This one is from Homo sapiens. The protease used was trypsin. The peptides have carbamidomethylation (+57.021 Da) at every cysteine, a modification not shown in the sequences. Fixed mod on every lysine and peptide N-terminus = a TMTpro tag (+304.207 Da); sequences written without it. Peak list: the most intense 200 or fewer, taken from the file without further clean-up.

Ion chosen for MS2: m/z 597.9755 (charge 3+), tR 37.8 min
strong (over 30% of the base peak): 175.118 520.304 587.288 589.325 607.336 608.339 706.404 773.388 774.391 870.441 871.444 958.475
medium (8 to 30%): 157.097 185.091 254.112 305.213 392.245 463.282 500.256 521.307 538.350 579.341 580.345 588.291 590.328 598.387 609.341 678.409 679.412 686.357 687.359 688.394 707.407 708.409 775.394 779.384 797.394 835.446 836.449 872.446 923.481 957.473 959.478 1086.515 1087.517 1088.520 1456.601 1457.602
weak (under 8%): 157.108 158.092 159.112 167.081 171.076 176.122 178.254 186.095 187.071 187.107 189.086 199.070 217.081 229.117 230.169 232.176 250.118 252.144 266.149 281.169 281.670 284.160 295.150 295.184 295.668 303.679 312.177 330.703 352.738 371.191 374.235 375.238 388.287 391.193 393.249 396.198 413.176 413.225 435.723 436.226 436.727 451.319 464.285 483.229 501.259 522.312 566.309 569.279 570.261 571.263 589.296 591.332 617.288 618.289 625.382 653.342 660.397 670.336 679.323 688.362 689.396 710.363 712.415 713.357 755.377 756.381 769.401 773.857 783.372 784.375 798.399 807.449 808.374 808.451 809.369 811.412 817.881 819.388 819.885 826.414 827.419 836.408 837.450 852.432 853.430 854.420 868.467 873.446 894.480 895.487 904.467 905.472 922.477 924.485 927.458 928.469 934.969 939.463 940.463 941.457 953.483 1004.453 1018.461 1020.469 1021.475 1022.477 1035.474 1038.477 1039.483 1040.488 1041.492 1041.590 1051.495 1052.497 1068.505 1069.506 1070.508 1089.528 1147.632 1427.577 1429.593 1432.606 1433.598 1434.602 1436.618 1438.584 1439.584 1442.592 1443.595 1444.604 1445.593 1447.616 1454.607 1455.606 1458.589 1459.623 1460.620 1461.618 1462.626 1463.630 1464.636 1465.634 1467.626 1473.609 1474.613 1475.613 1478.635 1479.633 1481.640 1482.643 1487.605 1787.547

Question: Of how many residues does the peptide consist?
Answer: 15 residues.

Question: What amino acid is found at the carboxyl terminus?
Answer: R, that is, arginine.

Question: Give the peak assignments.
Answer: y1 +R (175.118) | y2 +H (312.177) | y3 +T (413.225) | y4 +S (500.256) | y5 +S (587.288) | y6 +V (686.357) | y7 +S (773.388) | y8 +P (870.441) | y8++ (435.723) | y9 +S (957.473) | y10 +E (1086.515) | b1 +S (392.245) | b2 +A (463.282) | b3 +G (520.304) | b4 +S (607.336) | b5 +V (706.404) | b6 +E (835.446) | b7 +S (922.477) | y1-H2O (157.108) | y1-NH3 (158.092) | y2-NH3 (295.150) | y3-NH3 (396.198) | y4-NH3 (483.229) | y5-H2O (569.279) | y5-NH3 (570.261) | y7-H2O (755.377) | y8-H2O (852.432) | y9-H2O (939.463) | y10-H2O (1068.505) | b4-H2O (589.325) | b5-H2O (688.394) | b7-H2O (904.467) | a4 (579.341) | a5 (678.409) | a6 (807.449) | a7 (894.480) | internal SP-CO (157.097) | internal SV-CO (159.112) | internal SP-H2O (167.081) | internal ST-H2O (171.076) | internal SP (185.091) | internal SV (187.107) | internal ST (189.086) | internal ES-H2O (199.070) | internal ES (217.081) | internal VE (229.117) | internal PSV-H2O (266.149) | internal PSV (284.160) | internal SPSV (371.191) | internal SSTH (413.176) | intact tag (305.213) | y1 isotope (176.122) | internal SP isotope (186.095) | b1 isotope (393.249) | y8++ isotope (436.226) | y8++ 2nd isotope (436.727) | b2 isotope (464.285) | y4 isotope (501.259) | b3 isotope (521.307) | b3 2nd isotope (522.312) | y5-NH3 isotope (571.263) | a4 isotope (580.345) | y5 isotope (588.291) | y5 2nd isotope (589.296) | b4-H2O isotope (590.328) | b4-H2O 2nd isotope (591.332) | b4 isotope (608.339) | b4 2nd isotope (609.341) | b5-H2O isotope (689.396) | b5 isotope (707.407) | b5 2nd isotope (708.409) | y7-H2O isotope (756.381) | a6 isotope (808.451) | b6 isotope (836.449) | b6 2nd isotope (837.450) | b7-H2O isotope (905.472)

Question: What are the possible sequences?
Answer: SAGSVESPSVSSTHR (near certain)

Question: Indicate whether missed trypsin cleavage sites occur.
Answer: None were missed.